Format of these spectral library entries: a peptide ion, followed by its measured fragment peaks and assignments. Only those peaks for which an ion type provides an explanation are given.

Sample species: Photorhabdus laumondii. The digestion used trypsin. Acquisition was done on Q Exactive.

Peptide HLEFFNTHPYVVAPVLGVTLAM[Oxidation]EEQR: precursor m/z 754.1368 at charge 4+
(215.139,91) (int. TL)
(223.155,58) (a2)
(251.151,146) (b2)
(303.178,117) (y2)
(367.235,69) (int. VVAP)
(432.221,72) (y3)
(561.262,129) (y4)
(643.802,92) (b10^2)
(644.301,187) (y5-CH4SO)
(693.337,253) (b11^2)
(708.044,83) (b19^3)
(715.338,307) (y6-CH4SO)
(742.870,363) (b12^2)
(778.389,999) (b13^2)
(828.422,171) (y7-CH4SO)
(876.451,583) (b15^2)
(892.419,300) (y7)
(929.469,226) (y8-CH4SO)
(932.994,115) (b16^2)
(933.493,148) (b16^2 13C)
(961.507,336) (b17^2)
(993.468,366) (y8)
(1026.479,121) (b8)
(1085.557,116) (y10-CH4SO)
(1149.557,145) (y10)
(1555.774,135) (b13)
Conf.: 99%

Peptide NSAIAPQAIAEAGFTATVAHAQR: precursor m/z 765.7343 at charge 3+
(174.087,105) (a2)
(175.119,101) (y1)
(184.072,65) (b2-H2O)
(185.056,61) (b2-NH3)
(185.129,83) (int. AI)
(198.124,49) (int. PQ-CO)
(202.082,786) (b2)
(226.119,281) (int. PQ)
(245.124,161) (a3)
(255.109,198) (b3-H2O)
(256.092,96) (b3-NH3)
(272.161,58) (int. SAI)
(273.119,999) (b3)
(297.156,434) (int. APQ)
(303.177,52) (y2)
(358.209,57) (a4)
(368.193,228) (b4-H2O)
(369.181,52) (b4-NH3)
(374.214,116) (y3)
(386.204,311) (b4)
(410.240,205) (int. IAPQ)
(439.230,78) (b5-H2O)
(440.216,52) (b5-NH3)
(457.241,118) (b5)
(481.277,228) (int. PQAIA)
(511.274,157) (y4)
(582.312,253) (y5)
(610.321,123) (int. PQAIAE)
(715.363,103) (y14^2)
(771.906,59) (y15^2)
(772.405,73) (y15^2 13C)
(782.427,163) (y7)
(807.426,107) (y16^2)
(853.467,173) (y8)
(871.460,48) (y17^2)
(910.977,51) (y18-H2O^2)
(911.474,92) (y18-NH3^2)
(919.980,721) (y18^2)
(946.495,47) (y19-H2O^2)
(954.512,257) (y9)
(955.504,370) (y19^2)
(1012.038,46) (y20^2)
(1101.583,135) (y10)
(1158.603,458) (y11)
(1229.641,344) (y12)
(1358.684,265) (y13)
(1429.720,467) (y14)
(1542.804,131) (y15)
(1613.841,104) (y16)
Conf.: 99%

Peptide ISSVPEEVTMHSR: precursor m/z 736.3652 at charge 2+
(173.129,40) (a2)
(175.119,13) (y1)
(183.113,36) (b2-H2O)
(199.108,30) (int. PE-CO)
(201.124,93) (b2)
(227.103,58) (int. PE)
(256.129,35) (int. SSV-H2O)
(262.151,27) (y2)
(270.145,448) (b3-H2O)
(274.140,14) (int. SSV)
(288.156,101) (b3)
(356.146,46) (int. PEE)
(359.229,87) (a4)
(369.214,108) (b4-H2O)
(387.224,14) (b4)
(399.211,37) (y3)
(455.214,25) (int. VPEE)
(494.733,13) (y8^2)
(530.251,26) (y4)
(534.251,22) (y9-H2O^2)
(543.257,420) (y9^2)
(592.790,37) (y10^2)
(631.299,86) (y5)
(679.826,11) (y12^2)
(680.328,13) (y12^2 13C)
(730.366,76) (y6)
(859.409,98) (y7)
(988.452,74) (y8)
(1067.485,17) (y9-H2O)
(1068.487,36) (y9-NH3)
(1069.477,12) (y9-NH3 13C)
(1085.505,999) (y9)
(1184.573,20) (y10)
(1271.608,43) (y11)
(1358.636,20) (y12)
Conf.: 99%

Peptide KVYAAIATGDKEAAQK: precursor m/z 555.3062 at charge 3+
(129.103,999) (y1-H2O)
(130.087,79) (y1-NH3)
(136.076,88) (Y immonium)
(147.113,133) (y1)
(157.134,35) (int. AI-CO)
(185.129,26) (int. AI)
(207.113,70) (int. YA-CO)
(210.161,45) (b2-H2O)
(211.144,60) (b2-NH3)
(228.171,79) (b2)
(235.108,135) (int. YA)
(235.144,57) (int. VY-CO)
(256.166,37) (int. AAI)
(257.162,32) (y2-H2O)
(258.145,53) (y2-NH3)
(263.139,59) (int. VY)
(275.172,34) (y2)
(306.145,214) (int. YAA)
(329.183,23) (y3-NH3)
(334.176,74) (int. VYA)
(337.697,26) (y6^2)
(346.210,35) (y3)
(391.234,86) (b3)
(405.214,52) (int. VYAA)
(417.246,62) (y4)
(419.230,60) (int. YAAI)
(423.719,32) (y8^2)
(462.271,31) (b4)
(474.244,96) (y9^2)
(509.762,93) (y10^2)
(516.281,38) (b5-NH3)
(533.309,142) (b5)
(546.290,64) (y5)
(549.301,31) (prec-H2O^3)
(549.631,125) (prec-NH3^3)
(566.307,66) (y11^2)
(601.822,118) (y12^2)
(618.392,26) (a6)
(629.367,22) (b6-NH3)
(637.340,128) (y13^2)
(646.393,109) (b6)
(709.870,42) (y14-H2O^2)
(717.434,67) (b7)
(718.873,380) (y14^2)
(759.903,22) (y15-NH3^2)
(768.405,118) (y15^2)
(789.408,37) (y7)
(846.435,161) (y8)
(929.474,23) (y9-H2O)
(930.449,27) (y9-NH3)
(947.480,211) (y9)
(1000.512,38) (y10-H2O)
(1018.517,286) (y10)
(1131.597,72) (y11)
(1202.639,62) (y12)
(1273.665,24) (y13)
Conf.: 99%

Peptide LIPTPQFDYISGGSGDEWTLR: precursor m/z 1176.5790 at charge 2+
(171.113,154) (int. PT-CO)
(175.119,104) (y1)
(181.097,57) (int. PT-H2O)
(198.124,53) (int. PQ-CO)
(199.108,229) (int. PT)
(199.181,213) (a2)
(226.119,353) (int. PQ)
(227.176,111) (b2)
(288.203,35) (y2)
(373.187,142) (int. PQF)
(389.251,60) (y3)
(424.219,98) (int. PTPQ)
(488.214,243) (int. PQFD)
(571.288,74) (int. PTPQF)
(575.332,80) (y4)
(651.277,154) (int. PQFDY)
(686.312,94) (int. PTPQFD)
(704.373,182) (y5)
(764.362,150) (int. PQFDYI)
(819.403,25) (y6)
(876.418,83) (y7)
(955.441,68) (y17-H2O^2)
(955.938,126) (y17-NH3^2)
(963.459,110) (y8)
(964.446,999) (y17^2)
(1014.971,85) (y18^2)
(1020.474,117) (y9)
(1054.494,65) (y19-H2O^2)
(1054.990,100) (y19-NH3^2)
(1063.497,394) (y19^2)
(1077.497,354) (y10)
(1120.034,39) (y20^2)
(1120.540,60) (y20^2 13C)
(1146.519,29) (y11-H2O)
(1164.529,855) (y11)
(1277.613,361) (y12)
(1440.678,295) (y13)
(1555.706,265) (y14)
(1702.774,294) (y15)
(1830.832,48) (y16)
(1927.894,334) (y17)
(2028.937,45) (y18)
(2125.998,126) (y19)
Conf.: 99%